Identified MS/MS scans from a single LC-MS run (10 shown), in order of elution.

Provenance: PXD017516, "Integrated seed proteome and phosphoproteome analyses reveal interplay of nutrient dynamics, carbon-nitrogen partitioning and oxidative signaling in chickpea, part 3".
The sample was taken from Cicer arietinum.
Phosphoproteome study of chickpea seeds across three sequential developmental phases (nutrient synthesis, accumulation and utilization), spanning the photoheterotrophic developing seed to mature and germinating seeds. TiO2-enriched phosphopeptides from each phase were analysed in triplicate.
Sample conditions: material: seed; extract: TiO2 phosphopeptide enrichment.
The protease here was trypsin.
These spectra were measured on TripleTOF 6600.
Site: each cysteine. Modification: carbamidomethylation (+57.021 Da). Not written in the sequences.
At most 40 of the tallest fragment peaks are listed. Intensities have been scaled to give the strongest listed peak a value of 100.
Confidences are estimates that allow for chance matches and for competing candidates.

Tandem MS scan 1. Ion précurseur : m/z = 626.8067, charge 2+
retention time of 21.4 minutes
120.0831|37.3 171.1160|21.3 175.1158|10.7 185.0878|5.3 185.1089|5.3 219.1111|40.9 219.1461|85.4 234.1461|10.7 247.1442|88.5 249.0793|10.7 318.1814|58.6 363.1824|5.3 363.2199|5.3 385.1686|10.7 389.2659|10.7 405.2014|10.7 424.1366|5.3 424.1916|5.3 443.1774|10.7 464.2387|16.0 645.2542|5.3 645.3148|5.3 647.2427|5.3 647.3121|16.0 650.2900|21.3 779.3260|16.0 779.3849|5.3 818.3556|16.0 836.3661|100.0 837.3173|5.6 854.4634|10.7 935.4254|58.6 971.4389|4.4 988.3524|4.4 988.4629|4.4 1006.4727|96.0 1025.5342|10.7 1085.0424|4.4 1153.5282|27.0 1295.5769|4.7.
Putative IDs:
#1 VFAVGEGETESK [confident, 99%]
Error: +0.4 ppm
Bonds covered: 8 of 11
Stretches of unproven order: G5-E6, G7-E8, S11-K12
Fragment annotation:
120.0831|37.3(immonium F) 171.1160|21.3(unassigned) 175.1158|10.7(unassigned) 185.0878|5.3(unassigned) 185.1089|5.3(unassigned) 219.1111|40.9(FA internal) 219.1461|85.4(a2) 234.1461|10.7(y2) 247.1442|88.5(b2) 249.0793|10.7(unassigned) 318.1814|58.6(b3) 363.1824|5.3(y3) 363.2199|5.3(unassigned) 385.1686|10.7(unassigned) 389.2659|10.7(unassigned) 405.2014|10.7(unassigned) 424.1366|5.3(unassigned) 424.1916|5.3(unassigned) 443.1774|10.7(unassigned) 464.2387|16.0(y4) 645.2542|5.3(unassigned) 645.3148|5.3(unassigned) 647.2427|5.3(unassigned) 647.3121|16.0(unassigned) 650.2900|21.3(y6) 779.3260|16.0(unassigned) 779.3849|5.3(unassigned) 818.3556|16.0(y8-H2O) 836.3661|100.0(y8) 837.3173|5.6(unassigned) 854.4634|10.7(unassigned) 935.4254|58.6(y9) 971.4389|4.4(unassigned) 988.3524|4.4(unassigned) 988.4629|4.4(y10-H2O) 1006.4727|96.0(y10) 1025.5342|10.7(unassigned) 1085.0424|4.4(unassigned) 1153.5282|27.0(y11) 1295.5769|4.7(unassigned).

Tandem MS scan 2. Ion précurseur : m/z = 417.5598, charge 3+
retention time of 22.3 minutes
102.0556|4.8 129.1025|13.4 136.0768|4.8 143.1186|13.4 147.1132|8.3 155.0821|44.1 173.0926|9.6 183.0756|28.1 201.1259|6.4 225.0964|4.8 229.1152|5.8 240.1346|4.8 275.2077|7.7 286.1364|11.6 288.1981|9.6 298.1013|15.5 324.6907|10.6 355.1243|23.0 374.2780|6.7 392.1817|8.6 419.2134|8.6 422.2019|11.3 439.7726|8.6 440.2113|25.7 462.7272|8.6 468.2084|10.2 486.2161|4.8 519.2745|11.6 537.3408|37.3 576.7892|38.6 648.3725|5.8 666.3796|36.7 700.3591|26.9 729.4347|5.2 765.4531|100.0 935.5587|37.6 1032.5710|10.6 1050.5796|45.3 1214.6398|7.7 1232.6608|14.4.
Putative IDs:
#1 EADGIVEYVKK [confident, 99%]
Error: +1.7 ppm
Bonds covered: 9 of 10
Stretches of unproven order: E1-A2
Fragment annotation:
102.0556|4.8(a1) 129.1025|13.4(y1-H2O) 136.0768|4.8(immonium Y) 143.1186|13.4(unassigned) 147.1132|8.3(y1) 155.0821|44.1(unassigned) 173.0926|9.6(a2) 183.0756|28.1(b2-H2O) 201.1259|6.4(unassigned) 225.0964|4.8(unassigned) 229.1152|5.8(unassigned) 240.1346|4.8(unassigned) 275.2077|7.7(y2) 286.1364|11.6(unassigned) 288.1981|9.6(unassigned) 298.1013|15.5(b3-H2O) 324.6907|10.6(y5-H2O²⁺) 355.1243|23.0(b4-H2O) 374.2780|6.7(y3) 392.1817|8.6(VEY internal) 419.2134|8.6(unassigned) 422.2019|11.3(unassigned) 439.7726|8.6(y7²⁺) 440.2113|25.7(unassigned) 462.7272|8.6(unassigned) 468.2084|10.2(b5-H2O) 486.2161|4.8(b5) 519.2745|11.6(unassigned) 537.3408|37.3(y4) 576.7892|38.6(unassigned) 648.3725|5.8(y5-H2O) 666.3796|36.7(y5) 700.3591|26.9(unassigned) 729.4347|5.2(unassigned) 765.4531|100.0(y6) 935.5587|37.6(y8) 1032.5710|10.6(y9-H2O) 1050.5796|45.3(y9) 1214.6398|7.7(unassigned) 1232.6608|14.4(unassigned).

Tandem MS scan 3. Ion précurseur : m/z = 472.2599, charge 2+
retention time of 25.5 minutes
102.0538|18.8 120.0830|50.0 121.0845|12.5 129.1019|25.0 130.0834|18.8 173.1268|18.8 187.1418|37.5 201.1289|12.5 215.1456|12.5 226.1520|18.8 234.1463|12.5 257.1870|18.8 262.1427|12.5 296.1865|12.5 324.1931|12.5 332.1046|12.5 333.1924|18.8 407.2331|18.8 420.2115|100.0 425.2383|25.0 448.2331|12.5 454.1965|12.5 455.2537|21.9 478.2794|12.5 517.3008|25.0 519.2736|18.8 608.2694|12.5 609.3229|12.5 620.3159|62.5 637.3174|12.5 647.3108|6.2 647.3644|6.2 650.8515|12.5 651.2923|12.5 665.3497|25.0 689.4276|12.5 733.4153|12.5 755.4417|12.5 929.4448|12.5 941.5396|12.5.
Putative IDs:
#1 (pyro)-QVLTVSADK [confident, 98%]
Error: +3.2 ppm
Bonds covered: 5 of 8
Stretches of unproven order: Q1-V2, S6-A7, D8-K9
Fragment annotation:
102.0538|18.8(unassigned) 120.0830|50.0(unassigned) 121.0845|12.5(unassigned) 129.1019|25.0(y1-H2O) 130.0834|18.8(unassigned) 173.1268|18.8(unassigned) 187.1418|37.5(unassigned) 201.1289|12.5(unassigned) 215.1456|12.5(unassigned) 226.1520|18.8(unassigned) 234.1463|12.5(unassigned) 257.1870|18.8(unassigned) 262.1427|12.5(y2) 296.1865|12.5(unassigned) 324.1931|12.5(b3) 332.1046|12.5(unassigned) 333.1924|18.8(unassigned) 407.2331|18.8(b4-H2O) 420.2115|100.0(y4) 425.2383|25.0(b4) 448.2331|12.5(unassigned) 454.1965|12.5(unassigned) 455.2537|21.9(unassigned) 478.2794|12.5(unassigned) 517.3008|25.0(unassigned) 519.2736|18.8(y5) 608.2694|12.5(unassigned) 609.3229|12.5(unassigned) 620.3159|62.5(y6) 637.3174|12.5(unassigned) 647.3108|6.2(unassigned) 647.3644|6.2(unassigned) 650.8515|12.5(unassigned) 651.2923|12.5(unassigned) 665.3497|25.0(b7-NH3) 689.4276|12.5(unassigned) 733.4153|12.5(y7) 755.4417|12.5(unassigned) 929.4448|12.5(unassigned) 941.5396|12.5(unassigned).

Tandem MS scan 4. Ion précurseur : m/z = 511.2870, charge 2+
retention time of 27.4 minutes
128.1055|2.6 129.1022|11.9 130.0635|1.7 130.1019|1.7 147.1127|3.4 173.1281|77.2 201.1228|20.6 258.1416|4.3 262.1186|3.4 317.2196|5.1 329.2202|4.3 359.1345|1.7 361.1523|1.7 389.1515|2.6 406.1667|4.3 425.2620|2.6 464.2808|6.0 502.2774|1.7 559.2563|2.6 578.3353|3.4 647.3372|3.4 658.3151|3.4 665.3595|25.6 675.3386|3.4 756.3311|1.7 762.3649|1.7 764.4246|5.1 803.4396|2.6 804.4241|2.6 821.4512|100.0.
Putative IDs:
#1 SIGVSNFGIK [confident, 99%]
Error: -0.9 ppm
Bonds covered: 8 of 9
Stretches of unproven order: S1-I2
Fragment annotation:
128.1055|2.6(unassigned) 129.1022|11.9(y1-H2O) 130.0635|1.7(unassigned) 130.1019|1.7(unassigned) 147.1127|3.4(y1) 173.1281|77.2(a2) 201.1228|20.6(b2) 258.1416|4.3(b3) 262.1186|3.4(NF internal) 317.2196|5.1(y3) 329.2202|4.3(unassigned) 359.1345|1.7(unassigned) 361.1523|1.7(unassigned) 389.1515|2.6(unassigned) 406.1667|4.3(unassigned) 425.2620|2.6(unassigned) 464.2808|6.0(y4) 502.2774|1.7(parent-H2O²⁺) 559.2563|2.6(unassigned) 578.3353|3.4(y5) 647.3372|3.4(unassigned) 658.3151|3.4(unassigned) 665.3595|25.6(y6) 675.3386|3.4(unassigned) 756.3311|1.7(unassigned) 762.3649|1.7(b8) 764.4246|5.1(y7) 803.4396|2.6(y8-H2O) 804.4241|2.6(y8-NH3) 821.4512|100.0(y8).

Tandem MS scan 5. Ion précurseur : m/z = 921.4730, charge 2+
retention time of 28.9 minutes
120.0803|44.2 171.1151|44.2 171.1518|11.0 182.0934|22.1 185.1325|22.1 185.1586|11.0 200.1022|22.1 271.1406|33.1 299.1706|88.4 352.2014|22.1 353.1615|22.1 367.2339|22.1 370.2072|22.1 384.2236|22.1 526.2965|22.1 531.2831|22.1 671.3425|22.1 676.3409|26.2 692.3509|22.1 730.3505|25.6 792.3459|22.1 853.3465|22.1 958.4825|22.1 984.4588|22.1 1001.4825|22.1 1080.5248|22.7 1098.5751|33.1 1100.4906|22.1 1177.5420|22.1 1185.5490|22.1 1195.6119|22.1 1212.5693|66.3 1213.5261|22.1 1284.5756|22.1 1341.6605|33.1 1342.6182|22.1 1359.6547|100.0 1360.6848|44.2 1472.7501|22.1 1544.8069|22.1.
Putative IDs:
#1 VAQALFDLENTNHELK [fairly confident, 90%]
Error: -0.3 ppm
Bonds covered: 7 of 15
Stretches of unproven order: V1-A2, D7-L8, E9-N12, H13-K16
Fragment annotation:
120.0803|44.2(immonium F) 171.1151|44.2(b2) 171.1518|11.0(unassigned) 182.0934|22.1(unassigned) 185.1325|22.1(unassigned) 185.1586|11.0(unassigned) 200.1022|22.1(AQ internal) 271.1406|33.1(AQA internal) 299.1706|88.4(b3) 352.2014|22.1(b4-H2O) 353.1615|22.1(unassigned) 367.2339|22.1(unassigned) 370.2072|22.1(b4) 384.2236|22.1(AQAL internal) 526.2965|22.1(y4) 531.2831|22.1(unassigned) 671.3425|22.1(unassigned) 676.3409|26.2(unassigned) 692.3509|22.1(unassigned) 730.3505|25.6(unassigned) 792.3459|22.1(unassigned) 853.3465|22.1(unassigned) 958.4825|22.1(unassigned) 984.4588|22.1(y8) 1001.4825|22.1(unassigned) 1080.5248|22.7(y9-NH3) 1098.5751|33.1(unassigned) 1100.4906|22.1(unassigned) 1177.5420|22.1(unassigned) 1185.5490|22.1(unassigned) 1195.6119|22.1(unassigned) 1212.5693|66.3(y10) 1213.5261|22.1(unassigned) 1284.5756|22.1(unassigned) 1341.6605|33.1(y11-H2O) 1342.6182|22.1(y11-NH3) 1359.6547|100.0(y11) 1360.6848|44.2(unassigned) 1472.7501|22.1(y12) 1544.8069|22.1(unassigned).

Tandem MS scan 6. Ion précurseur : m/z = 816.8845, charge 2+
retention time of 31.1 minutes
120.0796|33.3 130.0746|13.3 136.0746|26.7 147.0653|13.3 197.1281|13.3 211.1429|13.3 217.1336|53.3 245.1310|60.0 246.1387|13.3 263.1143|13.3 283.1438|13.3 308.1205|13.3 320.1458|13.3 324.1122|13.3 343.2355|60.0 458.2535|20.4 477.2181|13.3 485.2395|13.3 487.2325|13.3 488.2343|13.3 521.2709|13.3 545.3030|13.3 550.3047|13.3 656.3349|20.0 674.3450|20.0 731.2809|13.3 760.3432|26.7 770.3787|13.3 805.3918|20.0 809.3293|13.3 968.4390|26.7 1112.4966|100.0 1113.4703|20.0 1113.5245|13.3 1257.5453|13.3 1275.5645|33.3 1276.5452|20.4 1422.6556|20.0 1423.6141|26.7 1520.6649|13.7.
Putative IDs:
#1 IPFYGSYMESDPVK [confident, 99%]
Error: +0.2 ppm
Bonds covered: 10 of 13
Stretches of unproven order: G5-S6, P12-K14
Fragment annotation:
120.0796|33.3(immonium F) 130.0746|13.3(unassigned) 136.0746|26.7(immonium Y) 147.0653|13.3(unassigned) 197.1281|13.3(PV internal) 211.1429|13.3(b2) 217.1336|53.3(PF-CO internal) 245.1310|60.0(PF internal) 246.1387|13.3(unassigned) 263.1143|13.3(unassigned) 283.1438|13.3(unassigned) 308.1205|13.3(unassigned) 320.1458|13.3(unassigned) 324.1122|13.3(unassigned) 343.2355|60.0(y3) 458.2535|20.4(y4) 477.2181|13.3(unassigned) 485.2395|13.3(unassigned) 487.2325|13.3(unassigned) 488.2343|13.3(unassigned) 521.2709|13.3(b4) 545.3030|13.3(y5) 550.3047|13.3(unassigned) 656.3349|20.0(y6-H2O) 674.3450|20.0(y6) 731.2809|13.3(unassigned) 760.3432|26.7(y13²⁺) 770.3787|13.3(unassigned) 805.3918|20.0(y7) 809.3293|13.3(unassigned) 968.4390|26.7(y8) 1112.4966|100.0(y10) 1113.4703|20.0(unassigned) 1113.5245|13.3(unassigned) 1257.5453|13.3(y11-H2O) 1275.5645|33.3(y11) 1276.5452|20.4(unassigned) 1422.6556|20.0(unassigned) 1423.6141|26.7(unassigned) 1520.6649|13.7(unassigned).

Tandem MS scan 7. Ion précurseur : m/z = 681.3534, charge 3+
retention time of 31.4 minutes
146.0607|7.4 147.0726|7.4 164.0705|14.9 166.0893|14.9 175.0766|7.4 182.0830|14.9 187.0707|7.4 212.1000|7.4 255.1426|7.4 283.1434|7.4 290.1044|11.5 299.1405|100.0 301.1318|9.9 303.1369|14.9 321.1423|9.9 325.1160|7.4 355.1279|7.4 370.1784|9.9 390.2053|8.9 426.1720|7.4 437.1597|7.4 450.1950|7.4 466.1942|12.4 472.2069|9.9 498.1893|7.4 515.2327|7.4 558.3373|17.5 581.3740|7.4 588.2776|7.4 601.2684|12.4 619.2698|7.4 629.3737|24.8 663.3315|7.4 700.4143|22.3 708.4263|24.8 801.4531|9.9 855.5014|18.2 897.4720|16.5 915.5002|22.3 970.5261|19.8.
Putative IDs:
#1 GGPASVMQSAAAVNTAAGLVNR [fairly confident, 90%]
Error: +0.4 ppm
Bonds covered: 8 of 21
Stretches of unproven order: G1-P3, V6-V13, G18-R22
Fragment annotation:
146.0607|7.4(unassigned) 147.0726|7.4(unassigned) 164.0705|14.9(unassigned) 166.0893|14.9(unassigned) 175.0766|7.4(unassigned) 182.0830|14.9(unassigned) 187.0707|7.4(unassigned) 212.1000|7.4(b3) 255.1426|7.4(unassigned) 283.1434|7.4(b4) 290.1044|11.5(unassigned) 299.1405|100.0(unassigned) 301.1318|9.9(unassigned) 303.1369|14.9(unassigned) 321.1423|9.9(unassigned) 325.1160|7.4(unassigned) 355.1279|7.4(unassigned) 370.1784|9.9(b5) 390.2053|8.9(unassigned) 426.1720|7.4(unassigned) 437.1597|7.4(unassigned) 450.1950|7.4(unassigned) 466.1942|12.4(unassigned) 472.2069|9.9(unassigned) 498.1893|7.4(unassigned) 515.2327|7.4(unassigned) 558.3373|17.5(y5) 581.3740|7.4(unassigned) 588.2776|7.4(unassigned) 601.2684|12.4(unassigned) 619.2698|7.4(unassigned) 629.3737|24.8(y6) 663.3315|7.4(unassigned) 700.4143|22.3(y7) 708.4263|24.8(unassigned) 801.4531|9.9(y8) 855.5014|18.2(unassigned) 897.4720|16.5(unassigned) 915.5002|22.3(y9) 970.5261|19.8(unassigned).

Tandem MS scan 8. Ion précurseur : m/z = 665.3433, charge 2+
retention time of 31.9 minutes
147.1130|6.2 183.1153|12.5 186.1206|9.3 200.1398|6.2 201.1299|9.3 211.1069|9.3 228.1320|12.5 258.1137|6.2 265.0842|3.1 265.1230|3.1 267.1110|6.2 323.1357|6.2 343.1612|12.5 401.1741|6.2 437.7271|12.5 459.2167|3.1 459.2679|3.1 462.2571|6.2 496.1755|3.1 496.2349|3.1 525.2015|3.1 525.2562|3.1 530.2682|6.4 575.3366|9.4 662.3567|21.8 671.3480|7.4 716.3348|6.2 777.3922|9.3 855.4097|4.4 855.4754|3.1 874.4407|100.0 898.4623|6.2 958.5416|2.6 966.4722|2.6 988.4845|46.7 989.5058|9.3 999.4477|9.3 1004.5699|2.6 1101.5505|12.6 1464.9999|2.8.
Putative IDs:
#1 LDINPDSITWR [confident, 99%]
Error: -0.3 ppm
Bonds covered: 6 of 10
Stretches of unproven order: L1-D2, I8-R11
Fragment annotation:
147.1130|6.2(unassigned) 183.1153|12.5(unassigned) 186.1206|9.3(unassigned) 200.1398|6.2(IN-CO internal) 201.1299|9.3(unassigned) 211.1069|9.3(b2-H2O) 228.1320|12.5(IN internal) 258.1137|6.2(unassigned) 265.0842|3.1(unassigned) 265.1230|3.1(unassigned) 267.1110|6.2(unassigned) 323.1357|6.2(unassigned) 343.1612|12.5(DIN internal) 401.1741|6.2(unassigned) 437.7271|12.5(y7²⁺) 459.2167|3.1(unassigned) 459.2679|3.1(unassigned) 462.2571|6.2(unassigned) 496.1755|3.1(unassigned) 496.2349|3.1(unassigned) 525.2015|3.1(unassigned) 525.2562|3.1(unassigned) 530.2682|6.4(unassigned) 575.3366|9.4(y4) 662.3567|21.8(y5) 671.3480|7.4(unassigned) 716.3348|6.2(unassigned) 777.3922|9.3(y6) 855.4097|4.4(unassigned) 855.4754|3.1(unassigned) 874.4407|100.0(y7) 898.4623|6.2(unassigned) 958.5416|2.6(unassigned) 966.4722|2.6(unassigned) 988.4845|46.7(y8) 989.5058|9.3(unassigned) 999.4477|9.3(unassigned) 1004.5699|2.6(unassigned) 1101.5505|12.6(y9) 1464.9999|2.8(unassigned).

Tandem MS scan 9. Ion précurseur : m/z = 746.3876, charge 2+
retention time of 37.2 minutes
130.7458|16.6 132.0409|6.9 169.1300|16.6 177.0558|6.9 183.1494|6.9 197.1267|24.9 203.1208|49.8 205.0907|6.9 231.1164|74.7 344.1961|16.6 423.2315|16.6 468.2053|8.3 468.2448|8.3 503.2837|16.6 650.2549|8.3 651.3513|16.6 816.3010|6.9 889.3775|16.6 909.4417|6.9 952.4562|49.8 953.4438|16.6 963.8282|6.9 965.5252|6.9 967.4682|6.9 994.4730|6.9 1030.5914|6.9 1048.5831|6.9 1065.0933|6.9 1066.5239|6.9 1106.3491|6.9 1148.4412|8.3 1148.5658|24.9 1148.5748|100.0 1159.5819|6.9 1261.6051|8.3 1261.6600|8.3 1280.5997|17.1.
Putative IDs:
#1 MVIPVGNMFQDLK [fairly confident, 90%]
Error: -1.3 ppm
Bonds covered: 4 of 12
Stretches of unproven order: M1-V2, P4-V5, G6-F9, Q10-K13
Fragment annotation:
130.7458|16.6(unassigned) 132.0409|6.9(unassigned) 169.1300|16.6(unassigned) 177.0558|6.9(unassigned) 183.1494|6.9(unassigned) 197.1267|24.9(PV internal) 203.1208|49.8(a2) 205.0907|6.9(unassigned) 231.1164|74.7(b2) 344.1961|16.6(b3) 423.2315|16.6(unassigned) 468.2053|8.3(unassigned) 468.2448|8.3(unassigned) 503.2837|16.6(y4) 650.2549|8.3(unassigned) 651.3513|16.6(unassigned) 816.3010|6.9(unassigned) 889.3775|16.6(unassigned) 909.4417|6.9(unassigned) 952.4562|49.8(y8) 953.4438|16.6(unassigned) 963.8282|6.9(unassigned) 965.5252|6.9(unassigned) 967.4682|6.9(unassigned) 994.4730|6.9(unassigned) 1030.5914|6.9(unassigned) 1048.5831|6.9(unassigned) 1065.0933|6.9(unassigned) 1066.5239|6.9(unassigned) 1106.3491|6.9(unassigned) 1148.4412|8.3(unassigned) 1148.5658|24.9(unassigned) 1148.5748|100.0(y10) 1159.5819|6.9(unassigned) 1261.6051|8.3(unassigned) 1261.6600|8.3(y11) 1280.5997|17.1(unassigned).

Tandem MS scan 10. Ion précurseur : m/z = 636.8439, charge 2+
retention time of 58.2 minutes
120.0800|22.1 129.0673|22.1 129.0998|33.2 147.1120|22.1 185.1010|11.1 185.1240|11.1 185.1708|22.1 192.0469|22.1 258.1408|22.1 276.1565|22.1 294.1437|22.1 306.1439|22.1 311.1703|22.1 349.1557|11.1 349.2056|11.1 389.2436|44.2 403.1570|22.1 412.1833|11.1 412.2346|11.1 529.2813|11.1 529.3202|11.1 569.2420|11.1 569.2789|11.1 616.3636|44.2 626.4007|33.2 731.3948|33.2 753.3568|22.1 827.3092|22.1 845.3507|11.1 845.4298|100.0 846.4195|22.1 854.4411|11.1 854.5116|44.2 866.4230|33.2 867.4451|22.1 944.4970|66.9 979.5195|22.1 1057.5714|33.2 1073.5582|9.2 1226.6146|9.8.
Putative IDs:
#1 QSLVNDGGIIEK [confident, 99%]
Error: +0.9 ppm
Bonds covered: 8 of 11
Stretches of unproven order: Q1-S2, G7-I9
Fragment annotation:
120.0800|22.1(unassigned) 129.0673|22.1(unassigned) 129.0998|33.2(unassigned) 147.1120|22.1(y1) 185.1010|11.1(unassigned) 185.1240|11.1(unassigned) 185.1708|22.1(unassigned) 192.0469|22.1(unassigned) 258.1408|22.1(y2-H2O) 276.1565|22.1(y2) 294.1437|22.1(unassigned) 306.1439|22.1(unassigned) 311.1703|22.1(b3-H2O) 349.1557|11.1(unassigned) 349.2056|11.1(unassigned) 389.2436|44.2(y3) 403.1570|22.1(unassigned) 412.1833|11.1(unassigned) 412.2346|11.1(unassigned) 529.2813|11.1(unassigned) 529.3202|11.1(unassigned) 569.2420|11.1(unassigned) 569.2789|11.1(unassigned) 616.3636|44.2(y6) 626.4007|33.2(unassigned) 731.3948|33.2(y7) 753.3568|22.1(b8-H2O) 827.3092|22.1(unassigned) 845.3507|11.1(unassigned) 845.4298|100.0(y8) 846.4195|22.1(unassigned) 854.4411|11.1(unassigned) 854.5116|44.2(unassigned) 866.4230|33.2(b9-H2O) 867.4451|22.1(unassigned) 944.4970|66.9(y9) 979.5195|22.1(b10-H2O) 1057.5714|33.2(y10) 1073.5582|9.2(unassigned) 1226.6146|9.8(unassigned).